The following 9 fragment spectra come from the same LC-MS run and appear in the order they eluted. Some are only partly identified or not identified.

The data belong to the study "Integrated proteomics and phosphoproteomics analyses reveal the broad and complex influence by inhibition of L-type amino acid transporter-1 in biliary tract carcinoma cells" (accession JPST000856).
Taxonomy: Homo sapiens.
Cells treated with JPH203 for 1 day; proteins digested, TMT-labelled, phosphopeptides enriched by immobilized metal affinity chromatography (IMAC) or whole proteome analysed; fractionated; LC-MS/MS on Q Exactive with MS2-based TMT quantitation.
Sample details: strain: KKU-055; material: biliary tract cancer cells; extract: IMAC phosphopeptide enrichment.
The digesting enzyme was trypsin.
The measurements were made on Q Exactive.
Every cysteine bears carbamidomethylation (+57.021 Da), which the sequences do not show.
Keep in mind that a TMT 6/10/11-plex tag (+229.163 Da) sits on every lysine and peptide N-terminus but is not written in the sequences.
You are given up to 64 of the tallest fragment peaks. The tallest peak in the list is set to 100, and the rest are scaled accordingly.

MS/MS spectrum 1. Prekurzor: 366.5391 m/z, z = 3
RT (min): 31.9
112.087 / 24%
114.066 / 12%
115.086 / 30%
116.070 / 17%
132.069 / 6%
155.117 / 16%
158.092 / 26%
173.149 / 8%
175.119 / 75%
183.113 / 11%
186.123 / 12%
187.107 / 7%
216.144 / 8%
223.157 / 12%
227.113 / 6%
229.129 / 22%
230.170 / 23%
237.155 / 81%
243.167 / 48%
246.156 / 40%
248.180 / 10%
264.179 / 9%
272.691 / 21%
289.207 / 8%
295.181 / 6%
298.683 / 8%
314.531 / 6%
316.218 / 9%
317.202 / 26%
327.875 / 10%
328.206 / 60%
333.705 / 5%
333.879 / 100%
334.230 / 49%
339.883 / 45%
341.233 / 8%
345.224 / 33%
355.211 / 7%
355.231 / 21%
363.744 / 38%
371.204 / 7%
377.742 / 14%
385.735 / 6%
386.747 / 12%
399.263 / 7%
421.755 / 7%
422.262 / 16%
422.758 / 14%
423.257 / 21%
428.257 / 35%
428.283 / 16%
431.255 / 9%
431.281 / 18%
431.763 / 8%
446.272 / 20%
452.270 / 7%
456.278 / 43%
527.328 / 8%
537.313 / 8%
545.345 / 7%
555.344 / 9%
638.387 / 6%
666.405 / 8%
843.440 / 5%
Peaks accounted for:
y1 +R: 175.12
y2 +A: 246.16
y3 +V: 345.22
b1 +S: 317.20
b2++ +R: 237.16
y1-NH3: 158.09
y2-NH3: 229.13
y4-H3PO4: 428.26
y5-H3PO4: 527.33
b2-NH3: 456.28
b3-NH3: 555.34
b4-H3PO4++: 328.21
b5-H3PO4++: 377.74
a1: 289.21
precursor-H3PO4+++: 333.88
immonium R-NH3: 112.09
intact tag: 230.17
Suggested sequence: SRVT[Phospho]VAR
Estimated probability: 0.99
Bond coverage: 5 of 6
Protein match: Rhotekin (RTKN, Q9BST9)

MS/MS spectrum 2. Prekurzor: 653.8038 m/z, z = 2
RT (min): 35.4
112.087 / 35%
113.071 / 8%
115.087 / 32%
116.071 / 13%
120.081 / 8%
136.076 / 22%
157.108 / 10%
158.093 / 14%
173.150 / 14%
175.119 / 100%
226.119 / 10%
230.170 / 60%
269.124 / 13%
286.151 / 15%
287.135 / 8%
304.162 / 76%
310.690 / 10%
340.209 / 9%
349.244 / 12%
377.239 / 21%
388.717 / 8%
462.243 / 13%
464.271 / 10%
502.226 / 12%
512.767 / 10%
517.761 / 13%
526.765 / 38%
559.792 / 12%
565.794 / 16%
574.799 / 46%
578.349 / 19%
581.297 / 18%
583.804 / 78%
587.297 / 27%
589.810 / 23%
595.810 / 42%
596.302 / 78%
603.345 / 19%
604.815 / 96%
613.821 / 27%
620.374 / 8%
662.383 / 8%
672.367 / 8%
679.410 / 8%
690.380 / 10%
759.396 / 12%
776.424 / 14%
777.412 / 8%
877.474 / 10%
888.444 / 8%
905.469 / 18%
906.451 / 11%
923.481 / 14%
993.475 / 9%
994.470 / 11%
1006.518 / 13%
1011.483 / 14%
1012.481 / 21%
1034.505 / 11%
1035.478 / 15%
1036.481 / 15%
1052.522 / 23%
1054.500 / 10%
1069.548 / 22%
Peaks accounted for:
y1 +R: 175.12
y2 +E: 304.16
b1 +F: 377.24
b2 +S: 464.27
b3 +R: 620.37
b6++ +SS[Phospho]E: 502.23
y1-H2O: 157.11
y1-NH3: 158.09
y2-H2O: 286.15
y2-NH3: 287.14
b3-NH3: 603.35
b4-NH3: 690.38
b5-H3PO4: 776.42
b5-H3PO4++: 388.72
b6-H3PO4: 905.47
b7-H3PO4: 1034.51
b7-H3PO4++: 517.76
a1: 349.24
precursor-H3PO4++: 604.82
immonium R-NH3: 112.09
immonium F: 120.08
intact tag: 230.17
Suggested sequence: FSRSS[Phospho]EER
Estimated probability: 0.90
Also possible: FSRS[Phospho]SEER, probability 0.10
Bond coverage: 5 of 7
Protein match: 3'-5' RNA nuclease TATDN2 (TATDN2, Q93075)

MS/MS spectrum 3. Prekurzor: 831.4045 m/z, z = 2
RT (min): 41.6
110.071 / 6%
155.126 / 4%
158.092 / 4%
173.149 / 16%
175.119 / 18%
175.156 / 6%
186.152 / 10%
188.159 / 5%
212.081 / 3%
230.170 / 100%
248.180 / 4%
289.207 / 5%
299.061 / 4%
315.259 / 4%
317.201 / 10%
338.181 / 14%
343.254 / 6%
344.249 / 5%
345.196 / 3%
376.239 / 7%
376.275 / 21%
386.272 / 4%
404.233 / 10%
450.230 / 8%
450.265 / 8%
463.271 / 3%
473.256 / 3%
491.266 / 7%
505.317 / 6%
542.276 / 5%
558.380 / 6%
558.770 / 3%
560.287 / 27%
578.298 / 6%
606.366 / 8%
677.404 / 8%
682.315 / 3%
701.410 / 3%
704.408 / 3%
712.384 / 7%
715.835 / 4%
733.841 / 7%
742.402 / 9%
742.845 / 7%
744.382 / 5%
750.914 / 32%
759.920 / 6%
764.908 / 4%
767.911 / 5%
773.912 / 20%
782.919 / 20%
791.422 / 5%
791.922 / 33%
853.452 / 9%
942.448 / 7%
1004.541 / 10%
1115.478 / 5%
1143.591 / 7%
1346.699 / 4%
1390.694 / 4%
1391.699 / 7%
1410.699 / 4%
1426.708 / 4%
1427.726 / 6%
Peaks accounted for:
y1 +K: 376.28
y2 +E: 505.32
y3 +T: 606.37
y4 +A: 677.40
y7 +PTE: 1004.54
b1 +S: 317.20
b2 +S: 404.23
b3 +S: 491.27
b3-H2O: 473.26
b4-H3PO4: 560.29
a1: 289.21
a2: 376.24
a3: 463.27
intact tag: 230.17
Suggested sequence: SSSS[Phospho]PTEATEK
Estimated probability: 0.90
Also possible: SSSSPT[Phospho]EATEK, probability 0.10
Bond coverage: 8 of 10
Protein match: C-type mannose receptor 2 (MRC2, Q9UBG0)

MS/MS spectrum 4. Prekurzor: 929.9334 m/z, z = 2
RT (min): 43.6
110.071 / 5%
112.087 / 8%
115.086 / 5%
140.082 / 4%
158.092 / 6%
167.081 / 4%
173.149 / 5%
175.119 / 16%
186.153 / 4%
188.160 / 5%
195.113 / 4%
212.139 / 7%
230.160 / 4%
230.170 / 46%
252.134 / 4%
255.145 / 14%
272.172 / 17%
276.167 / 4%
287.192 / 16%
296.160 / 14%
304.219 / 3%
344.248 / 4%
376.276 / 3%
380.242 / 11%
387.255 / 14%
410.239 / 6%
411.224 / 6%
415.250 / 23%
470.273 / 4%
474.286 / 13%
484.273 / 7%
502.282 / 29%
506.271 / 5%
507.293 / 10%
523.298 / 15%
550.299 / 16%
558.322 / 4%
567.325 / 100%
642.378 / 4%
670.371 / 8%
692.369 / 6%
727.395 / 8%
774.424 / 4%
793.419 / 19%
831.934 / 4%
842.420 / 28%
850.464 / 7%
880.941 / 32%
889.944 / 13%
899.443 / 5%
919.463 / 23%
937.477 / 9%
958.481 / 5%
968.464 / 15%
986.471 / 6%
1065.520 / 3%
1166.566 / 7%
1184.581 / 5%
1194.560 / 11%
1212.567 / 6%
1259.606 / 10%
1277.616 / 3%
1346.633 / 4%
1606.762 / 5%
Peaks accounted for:
y1 +R: 175.12
y2 +P: 272.17
y4 +PT: 470.27
y5 +P: 567.33
y7 +PE: 793.42
b1 +G: 287.19
b2 +Q: 415.25
b3 +S: 502.28
b5 +PA: 670.37
b6 +G: 727.40
b7 +D: 842.42
b8 +G: 899.44
y1-NH3: 158.09
y2-NH3: 255.15
y5-NH3: 550.30
y9-H3PO4: 919.46
y13-H3PO4: 1259.61
y14-H3PO4: 1346.63
b3-H2O: 484.27
b9-H3PO4: 968.46
b10-H3PO4: 1065.52
b11-H3PO4: 1194.56
a2: 387.26
a3: 474.29
a5: 642.38
precursor-H3PO4++: 880.94
int. PP: 195.11
int. PPT: 296.16
immonium R-NH3: 112.09
intact tag: 230.17
Suggested sequence: GQSPAGDGS[Phospho]PEPPTPR
Estimated probability: 0.99
Bond coverage: 12 of 15
Protein match: Nucleolar protein 6 (NOL6, Q9H6R4)

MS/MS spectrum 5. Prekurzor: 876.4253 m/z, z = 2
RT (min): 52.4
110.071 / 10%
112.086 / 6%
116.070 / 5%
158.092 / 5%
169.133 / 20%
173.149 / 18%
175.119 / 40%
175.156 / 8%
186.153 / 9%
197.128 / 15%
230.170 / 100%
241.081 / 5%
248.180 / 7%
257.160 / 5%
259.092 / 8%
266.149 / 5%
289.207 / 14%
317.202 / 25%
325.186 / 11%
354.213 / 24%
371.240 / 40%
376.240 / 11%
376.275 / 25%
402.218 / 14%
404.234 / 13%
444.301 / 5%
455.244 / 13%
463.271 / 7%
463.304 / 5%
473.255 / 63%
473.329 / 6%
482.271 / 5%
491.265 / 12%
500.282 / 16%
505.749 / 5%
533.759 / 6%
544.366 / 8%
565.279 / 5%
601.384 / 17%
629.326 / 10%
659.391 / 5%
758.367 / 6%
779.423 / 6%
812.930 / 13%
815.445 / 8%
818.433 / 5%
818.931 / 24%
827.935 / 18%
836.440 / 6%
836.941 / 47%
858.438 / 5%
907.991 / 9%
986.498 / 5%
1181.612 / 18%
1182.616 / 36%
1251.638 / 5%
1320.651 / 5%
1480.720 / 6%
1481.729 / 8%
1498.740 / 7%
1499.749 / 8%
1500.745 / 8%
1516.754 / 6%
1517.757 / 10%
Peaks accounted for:
y1 +R: 175.12
y3 +PV: 371.24
y4 +E: 500.28
y5 +E: 629.33
y6 +E: 758.37
y10: 1181.61
b1 +S: 317.20
b2 +S: 404.23
y1-NH3: 158.09
y2-NH3: 257.16
y3-NH3: 354.21
y4-H2O: 482.27
b3-H3PO4: 473.26
a1: 289.21
a2: 376.24
int. PVQ: 325.19
immonium R-NH3: 112.09
intact tag: 230.17
Suggested sequence: SSS[Phospho]PVQVEEEPVR
Estimated probability: 0.99
Bond coverage: 8 of 12
Protein match: Phosphatase and actin regulator 4 (PHACTR4, Q8IZ21)

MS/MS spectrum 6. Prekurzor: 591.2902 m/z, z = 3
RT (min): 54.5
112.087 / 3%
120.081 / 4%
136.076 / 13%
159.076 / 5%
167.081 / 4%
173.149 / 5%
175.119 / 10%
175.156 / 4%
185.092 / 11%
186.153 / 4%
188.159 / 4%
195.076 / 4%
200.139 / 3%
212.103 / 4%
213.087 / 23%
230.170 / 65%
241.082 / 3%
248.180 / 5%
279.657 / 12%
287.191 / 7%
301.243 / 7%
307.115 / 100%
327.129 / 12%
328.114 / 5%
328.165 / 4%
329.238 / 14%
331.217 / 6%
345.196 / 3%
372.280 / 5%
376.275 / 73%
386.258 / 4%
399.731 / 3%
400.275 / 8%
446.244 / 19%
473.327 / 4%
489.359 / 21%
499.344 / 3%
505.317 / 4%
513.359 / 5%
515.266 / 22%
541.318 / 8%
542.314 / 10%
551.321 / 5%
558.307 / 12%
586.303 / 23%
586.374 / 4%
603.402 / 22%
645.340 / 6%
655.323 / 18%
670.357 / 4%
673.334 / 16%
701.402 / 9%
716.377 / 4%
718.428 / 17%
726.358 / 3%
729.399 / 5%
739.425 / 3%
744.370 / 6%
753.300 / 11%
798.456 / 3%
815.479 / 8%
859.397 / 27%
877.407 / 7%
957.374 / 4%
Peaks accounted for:
y1 +K: 376.28
y2 +L: 489.36
y3 +N: 603.40
y4 +D: 718.43
y5 +P: 815.48
b1 +T: 331.22
b2 +D: 446.24
b7: 957.37
y3-NH3: 586.37
y4-NH3: 701.40
y5-NH3: 798.46
y5-NH3++: 399.73
b3-H3PO4: 515.27
b4-H3PO4: 586.30
b5-H3PO4: 673.33
b5-H2O: 753.30
b6-H3PO4: 744.37
b7-H3PO4: 859.40
int. PDN: 327.13
int. DPD: 328.11
intact tag: 230.17
Suggested sequence: TDS[Phospho]ASADPDNLK
Estimated probability: 0.95
Bond coverage: 7 of 11
Protein match: Serine/threonine-protein kinase SMG1 (SMG1, Q96Q15)

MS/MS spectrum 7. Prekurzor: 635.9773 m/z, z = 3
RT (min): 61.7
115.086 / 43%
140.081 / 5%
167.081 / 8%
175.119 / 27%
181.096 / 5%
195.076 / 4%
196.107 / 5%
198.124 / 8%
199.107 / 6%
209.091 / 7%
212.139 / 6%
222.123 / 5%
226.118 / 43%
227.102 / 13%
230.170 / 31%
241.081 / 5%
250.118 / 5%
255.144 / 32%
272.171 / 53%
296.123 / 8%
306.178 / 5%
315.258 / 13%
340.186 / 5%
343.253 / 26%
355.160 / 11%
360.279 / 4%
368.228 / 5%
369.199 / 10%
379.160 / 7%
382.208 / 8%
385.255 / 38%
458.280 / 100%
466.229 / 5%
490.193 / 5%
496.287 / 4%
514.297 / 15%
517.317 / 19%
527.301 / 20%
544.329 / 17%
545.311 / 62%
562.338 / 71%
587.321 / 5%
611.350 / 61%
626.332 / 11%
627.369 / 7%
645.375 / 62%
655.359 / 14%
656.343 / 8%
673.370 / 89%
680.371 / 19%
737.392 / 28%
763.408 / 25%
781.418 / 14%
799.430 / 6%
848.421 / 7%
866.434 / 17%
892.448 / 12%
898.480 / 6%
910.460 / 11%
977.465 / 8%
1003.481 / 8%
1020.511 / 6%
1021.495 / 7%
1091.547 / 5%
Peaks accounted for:
y1 +R: 175.12
y2 +P: 272.17
y3 +L: 385.26
y4 +E: 514.30
y5 +P: 611.35
y5++: 306.18
b1 +L: 343.25
b2 +D: 458.28
b3 +S: 545.31
b4 +Q: 673.37
b6 +PQ: 898.48
y2-NH3: 255.14
y3-NH3: 368.23
y4-H2O: 496.29
y6-H3PO4: 680.37
y7-H3PO4: 781.42
y8-H3PO4: 910.46
b3-H2O: 527.30
b4-H2O: 655.36
b4-NH3: 656.34
a1: 315.26
a3: 517.32
a4: 645.38
int. QP-CO: 198.12
int. PE-CO: 199.11
int. PE-H2O: 209.09
int. QP: 226.12
int. PE: 227.10
int. PEL: 340.19
int. PQE: 355.16
intact tag: 230.17
Suggested sequence: LDSQPQETS[Phospho]PELPR
Estimated probability: 0.95
Bond coverage: 10 of 13
Protein match: TRAF-type zinc finger domain-containing protein 1 (TRAFD1, O14545)

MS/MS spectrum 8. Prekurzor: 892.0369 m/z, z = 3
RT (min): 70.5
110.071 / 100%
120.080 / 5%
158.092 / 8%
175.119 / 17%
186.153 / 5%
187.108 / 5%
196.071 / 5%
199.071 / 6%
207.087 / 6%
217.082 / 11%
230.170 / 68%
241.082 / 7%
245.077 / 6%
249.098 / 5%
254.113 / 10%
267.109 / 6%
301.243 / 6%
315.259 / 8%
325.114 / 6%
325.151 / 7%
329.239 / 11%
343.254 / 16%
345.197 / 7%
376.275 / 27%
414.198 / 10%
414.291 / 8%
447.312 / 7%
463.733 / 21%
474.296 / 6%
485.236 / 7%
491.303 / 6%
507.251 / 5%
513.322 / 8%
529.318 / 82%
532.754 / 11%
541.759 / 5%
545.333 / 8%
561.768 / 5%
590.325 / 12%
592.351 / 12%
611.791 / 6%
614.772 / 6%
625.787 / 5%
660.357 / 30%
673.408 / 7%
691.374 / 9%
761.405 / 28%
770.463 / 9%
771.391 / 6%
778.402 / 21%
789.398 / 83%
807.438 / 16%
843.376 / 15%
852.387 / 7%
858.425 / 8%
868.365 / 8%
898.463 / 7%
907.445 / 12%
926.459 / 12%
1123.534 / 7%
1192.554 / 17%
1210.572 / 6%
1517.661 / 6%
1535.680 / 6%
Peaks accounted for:
y1 +R: 175.12
y6: 590.33
y7 +T: 691.37
y8 +S: 778.40
y9 +E: 907.45
b1 +L: 343.25
b2 +A: 414.29
b3 +D: 529.32
b4 +M: 660.36
b5 +E: 789.40
b6 +H: 926.46
b6++: 463.73
b7++ +S: 507.25
y1-NH3: 158.09
y11-H3PO4: 1123.53
y12-H3PO4: 1210.57
b5-H2O: 771.39
b8-H3PO4++: 541.76
a1: 315.26
a5: 761.41
a6: 898.46
int. ES-H2O: 199.07
int. ES: 217.08
int. EH-H2O: 249.10
int. EH: 267.11
immonium H: 110.07
immonium F: 120.08
intact tag: 230.17
Suggested sequence: LADMEHSS[Phospho]GESS[Phospho]FESTGTGLSR
Estimated probability: 0.70
Also possible: LADMEHSS[Phospho]GES[Phospho]SFESTGTGLSR, probability 0.15; LADMEHS[Phospho]SGESS[Phospho]FESTGTGLSR, probability 0.10
Protein match: Transcription factor HIVEP2 (HIVEP2, P31629)

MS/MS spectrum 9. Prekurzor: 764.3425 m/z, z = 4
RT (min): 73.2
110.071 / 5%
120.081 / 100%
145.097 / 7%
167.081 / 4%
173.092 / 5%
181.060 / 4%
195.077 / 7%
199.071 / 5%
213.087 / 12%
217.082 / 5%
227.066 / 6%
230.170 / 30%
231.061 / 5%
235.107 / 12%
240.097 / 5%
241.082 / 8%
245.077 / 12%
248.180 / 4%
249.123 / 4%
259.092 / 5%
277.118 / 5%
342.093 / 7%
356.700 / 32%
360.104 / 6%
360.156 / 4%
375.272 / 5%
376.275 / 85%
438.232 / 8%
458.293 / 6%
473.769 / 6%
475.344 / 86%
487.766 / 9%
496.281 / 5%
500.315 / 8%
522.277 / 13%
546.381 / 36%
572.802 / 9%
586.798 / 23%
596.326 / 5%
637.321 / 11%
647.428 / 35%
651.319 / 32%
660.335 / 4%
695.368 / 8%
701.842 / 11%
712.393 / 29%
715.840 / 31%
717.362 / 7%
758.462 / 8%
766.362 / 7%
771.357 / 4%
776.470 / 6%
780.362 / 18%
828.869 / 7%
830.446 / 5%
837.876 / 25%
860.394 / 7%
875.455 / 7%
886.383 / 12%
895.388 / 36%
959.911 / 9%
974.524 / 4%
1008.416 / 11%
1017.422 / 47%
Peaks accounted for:
y1 +K: 376.28
y2 +V: 475.34
y3 +A: 546.38
y4 +T: 647.43
y5 +E: 776.47
b2 +NR: 500.32
b4 +PD: 712.39
b4++: 356.70
b5 +Y: 875.46
b5++: 438.23
b6 +V: 974.52
b6++: 487.77
y5-H2O: 758.46
b4-NH3: 695.37
b7-H3PO4++: 522.28
b8-H3PO4++: 586.80
b9-H3PO4++: 651.32
b10-H3PO4++: 715.84
b11-H3PO4++: 780.36
b12-H3PO4++: 837.88
b13-H3PO4++: 895.39
b14-H3PO4++: 959.91
b15-H3PO4++: 1017.42
int. TA-CO: 145.10
int. TA: 173.09
int. PD: 213.09
int. ED-CO: 217.08
int. ED-H2O: 227.07
int. DD: 231.06
int. EE-H2O: 241.08
int. ED: 245.08
int. FE-CO: 249.12
int. EE: 259.09
int. FE: 277.12
int. EDD-H2O: 342.09
int. EDD: 360.10
immonium F: 120.08
intact tag: 230.17
Suggested sequence: NRPDYVS[Phospho]EEEEDDEDFETAVK
Estimated probability: 0.99
Bond coverage: 9 of 20
Protein match: E3 SUMO-protein ligase RanBP2 (RANBP2, P49792)